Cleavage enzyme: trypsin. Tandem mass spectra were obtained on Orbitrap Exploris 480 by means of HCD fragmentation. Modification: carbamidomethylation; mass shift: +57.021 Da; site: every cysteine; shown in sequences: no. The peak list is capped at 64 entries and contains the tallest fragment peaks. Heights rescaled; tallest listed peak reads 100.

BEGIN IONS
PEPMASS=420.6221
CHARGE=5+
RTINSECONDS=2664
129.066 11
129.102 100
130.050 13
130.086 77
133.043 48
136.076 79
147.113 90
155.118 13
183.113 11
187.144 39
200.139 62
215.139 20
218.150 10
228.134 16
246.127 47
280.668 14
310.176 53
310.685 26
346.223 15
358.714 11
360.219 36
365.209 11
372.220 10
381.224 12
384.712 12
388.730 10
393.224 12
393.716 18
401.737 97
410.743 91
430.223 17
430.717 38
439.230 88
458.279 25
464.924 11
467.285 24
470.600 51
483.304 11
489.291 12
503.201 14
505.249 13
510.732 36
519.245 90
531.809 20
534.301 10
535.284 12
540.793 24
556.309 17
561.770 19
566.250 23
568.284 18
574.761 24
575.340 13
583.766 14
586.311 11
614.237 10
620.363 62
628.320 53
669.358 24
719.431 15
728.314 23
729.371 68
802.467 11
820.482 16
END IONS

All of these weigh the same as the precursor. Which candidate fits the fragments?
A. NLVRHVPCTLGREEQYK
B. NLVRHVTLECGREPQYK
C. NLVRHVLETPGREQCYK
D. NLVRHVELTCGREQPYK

The answer is B, NLVRHVTLECGREPQYK. b and y ions with a match: 8 for A, 16 for B, 10 for C and 12 for D.

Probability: 99%
Identified fragments:
* 129.102 = y(1)-H2O
* 130.086 = y(1)-NH3
* 133.043 = immonium C(cam)
* 136.076 = immonium Y
* 147.113 = y(1)
* 187.144 = int. TL-CO
* 200.139 = a(2)
* 215.139 = int. TL
* 228.134 = b(2)
* 310.176 = y(2)
* 310.685 = b(5)(2+)
* 360.219 = b(6)(2+)
* 401.737 = b(7)-H2O(2+)
* 410.743 = b(7)(2+)
* 430.223 = y(7)-H2O(2+)
* 430.717 = y(7)-NH3(2+)
* 439.230 = y(7)(2+)
* 458.279 = b(8)-H2O(2+)
* 467.285 = b(8)(2+)
* 483.304 = b(4)
* 503.201 = int. ECGR
* 510.732 = y(8)-NH3(2+)
* 519.245 = y(8)(2+)
* 531.809 = b(9)(2+)
* 535.284 = y(4)
* 574.761 = y(9)-H2O(2+)
* 583.766 = y(9)(2+)
* 620.363 = b(5)
* 719.431 = b(6)
* 802.467 = b(7)-H2O
* 820.482 = b(7)